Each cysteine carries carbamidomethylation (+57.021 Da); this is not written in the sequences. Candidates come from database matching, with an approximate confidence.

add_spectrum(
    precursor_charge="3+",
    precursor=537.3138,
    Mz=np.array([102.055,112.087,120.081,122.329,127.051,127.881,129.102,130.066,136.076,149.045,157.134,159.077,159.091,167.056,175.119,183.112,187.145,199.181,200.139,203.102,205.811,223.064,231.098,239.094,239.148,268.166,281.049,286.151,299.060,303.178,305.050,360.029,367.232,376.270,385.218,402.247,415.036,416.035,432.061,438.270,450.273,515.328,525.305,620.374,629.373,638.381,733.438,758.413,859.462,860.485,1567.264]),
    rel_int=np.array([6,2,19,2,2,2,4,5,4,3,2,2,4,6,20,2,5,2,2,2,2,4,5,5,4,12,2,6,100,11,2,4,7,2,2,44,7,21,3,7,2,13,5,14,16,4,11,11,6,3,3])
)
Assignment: IPGIVASITENIVQR (0.98)
Modified residues: none | Precursor error: -0.2 ppm | Intensity explained: 42% | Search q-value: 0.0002 | Protein match: Dynein light chain, putative (Tb10.406.0615, Q389U5) | Taxon: Trypanosoma brucei
Peak identities: 175.119 is y1, 303.178 is y2, 402.247 is y3, 515.328 is y4, 629.373 is y5, 758.413 is y6, 859.462 is y7, 268.166 is b3, 638.381 is b7, 286.151 is y2-NH3, 385.218 is y3-NH3, 620.374 is b7-H2O, 367.232 is PGIV internal, 438.270 is PGIVA internal, 525.305 is PGIVAS internal, 102.055 is imm(E), 112.087 is imm(R-NH3)

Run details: Organism: Trypanosoma brucei. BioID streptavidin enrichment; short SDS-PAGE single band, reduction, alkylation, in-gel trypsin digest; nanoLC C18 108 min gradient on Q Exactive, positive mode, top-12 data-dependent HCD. Recorded for this sample: material: cells; time: bloodstream form. Proteolytic enzyme: trypsin. The experiment used Q Exactive as its mass spectrometer. Processing: isotope clusters collapsed and converted to charge 1; other peaks left as measured.